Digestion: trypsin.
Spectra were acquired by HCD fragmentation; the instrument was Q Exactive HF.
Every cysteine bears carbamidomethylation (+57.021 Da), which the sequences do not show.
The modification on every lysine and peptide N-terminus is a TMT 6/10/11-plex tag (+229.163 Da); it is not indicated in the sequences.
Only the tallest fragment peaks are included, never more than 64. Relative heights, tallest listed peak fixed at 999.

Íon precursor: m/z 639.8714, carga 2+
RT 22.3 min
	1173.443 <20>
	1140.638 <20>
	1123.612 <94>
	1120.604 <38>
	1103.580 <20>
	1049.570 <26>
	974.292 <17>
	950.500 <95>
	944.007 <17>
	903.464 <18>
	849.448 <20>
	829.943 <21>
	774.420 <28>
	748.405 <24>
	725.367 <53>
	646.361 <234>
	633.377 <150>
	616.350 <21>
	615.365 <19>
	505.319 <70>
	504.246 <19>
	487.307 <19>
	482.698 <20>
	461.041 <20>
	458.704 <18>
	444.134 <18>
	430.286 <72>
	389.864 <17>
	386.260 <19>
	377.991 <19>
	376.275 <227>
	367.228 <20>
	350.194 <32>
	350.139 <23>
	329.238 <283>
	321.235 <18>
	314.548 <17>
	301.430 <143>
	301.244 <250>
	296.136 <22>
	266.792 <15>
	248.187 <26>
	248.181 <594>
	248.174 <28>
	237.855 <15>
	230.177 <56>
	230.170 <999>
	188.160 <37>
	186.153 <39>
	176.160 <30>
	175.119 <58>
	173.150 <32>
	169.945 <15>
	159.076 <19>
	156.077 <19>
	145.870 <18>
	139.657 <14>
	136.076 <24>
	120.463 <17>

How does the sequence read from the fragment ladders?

Precursor neutral mass is 1277.728 Da (m/z 639.8714, charge state 2+).

Starting from water plus a proton (19.018), the y series reads from the C-terminus:
y1 376.275: +357.257 = K(+229.16)
y2 505.319: +129.044 = E
y3 633.377: +128.058 = Q
y4 748.405: +115.028 = D
y5 849.448: +101.043 = T
y6 950.500: +101.052 = T
Last y ion to whole peptide (MH+): 328.24 = V with the terminal +229.16

Beginning at a proton (1.007), read the b ions from the N-terminus:
b1 329.238: +328.231 = V with the terminal +229.16
b2 430.286: +101.048 = T
b4 646.361: +216.075 = a gap (could be D + T, or E + S, in either order)
b5 774.420: +128.059 = Q
b6 903.464: +129.044 = E
MH+ - H2O - last b ion: 357.26 = K(+229.16)

Match: VTTDQEK, calculated mass 1277.723 Da.

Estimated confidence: almost certain
What each peak is:
230.170  whole tag
329.238  b1
301.244  a1
646.361  b4
376.275  y1
633.377  y3
950.500  y6
430.286  b2
505.319  y2
774.420  b5
748.405  y4
616.350  y3-NH3
849.448  y5
615.365  y3-H2O
487.307  y2-H2O
903.464  b6